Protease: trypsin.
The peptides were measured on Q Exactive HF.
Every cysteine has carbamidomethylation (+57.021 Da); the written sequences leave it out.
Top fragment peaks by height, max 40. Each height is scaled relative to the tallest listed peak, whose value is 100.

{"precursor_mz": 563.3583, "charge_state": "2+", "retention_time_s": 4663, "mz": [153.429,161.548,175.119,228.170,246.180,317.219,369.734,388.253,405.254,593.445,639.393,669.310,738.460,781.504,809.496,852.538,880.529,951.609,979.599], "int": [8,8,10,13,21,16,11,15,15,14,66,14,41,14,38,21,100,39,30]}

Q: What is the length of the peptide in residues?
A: 11 residues in total.

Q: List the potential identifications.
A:
  LRGVVNVAAVK [99%]

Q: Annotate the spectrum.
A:
y2-H2O: 228.170
y2: 246.180
y3: 317.219
b7(2+): 369.734
y4: 388.253
b8(2+): 405.254
b6: 639.393
b7: 738.460
a8: 781.504
b8: 809.496
a9: 852.538
b9: 880.529
a10: 951.609
b10: 979.599

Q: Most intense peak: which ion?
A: The ion at m/z 880.529 is b9, corresponding to the first 9 residues (LRGVVNVAA), charge 1+.

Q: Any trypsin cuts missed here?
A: Yes: after R2 (1 in all).